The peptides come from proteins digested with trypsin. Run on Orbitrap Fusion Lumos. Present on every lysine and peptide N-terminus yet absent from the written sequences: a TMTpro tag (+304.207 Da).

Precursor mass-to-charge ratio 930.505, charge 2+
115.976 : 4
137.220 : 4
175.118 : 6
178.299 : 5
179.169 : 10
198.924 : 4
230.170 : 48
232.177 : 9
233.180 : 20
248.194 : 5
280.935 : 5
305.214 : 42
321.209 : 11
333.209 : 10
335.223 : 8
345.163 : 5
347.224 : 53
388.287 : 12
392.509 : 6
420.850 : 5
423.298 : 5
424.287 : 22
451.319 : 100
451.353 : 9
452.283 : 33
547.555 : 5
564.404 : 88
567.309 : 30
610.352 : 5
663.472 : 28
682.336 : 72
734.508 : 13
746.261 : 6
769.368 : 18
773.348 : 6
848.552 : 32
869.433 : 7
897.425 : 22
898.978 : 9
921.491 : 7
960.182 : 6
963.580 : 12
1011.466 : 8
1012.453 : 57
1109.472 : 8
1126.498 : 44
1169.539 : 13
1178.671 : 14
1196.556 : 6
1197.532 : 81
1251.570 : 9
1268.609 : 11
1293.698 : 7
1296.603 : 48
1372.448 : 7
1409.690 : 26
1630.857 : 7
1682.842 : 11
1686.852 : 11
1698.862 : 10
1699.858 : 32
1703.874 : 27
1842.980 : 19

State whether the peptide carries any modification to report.
No, there is none to report.

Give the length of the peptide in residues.
A total of 11 residues.

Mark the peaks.
* 451.319 = y1+
* 564.404 = y2+
* 1197.532 = b8+
* 682.336 = b3+
* 1012.453 = b6+
* 1296.603 = b9+
* 1126.498 = b7+
* 305.214 = cleaved tag
* 452.283 = b1+
* 848.552 = y5+
* 567.309 = b2+
* 663.472 = y3+
* 1409.690 = b10+
* 897.425 = b5+
* 424.287 = a1+
* 769.368 = b4+
* 1178.671 = y8+
* 734.508 = y4+
* 1169.539 = a8+
* 963.580 = y6+
* 1268.609 = a9+
* 1109.472 = b7-NH3+
* 1293.698 = y9+
* 921.491 = p-H2O++
* 869.433 = a5+

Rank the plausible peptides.
FDDSQDNAVLK
ID confidence: high, 99%

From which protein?
Carbonic anhydrase 2 (Ca2, P00920), residues 70 to 80; the same sequence is also encoded elsewhere (other genes: 1).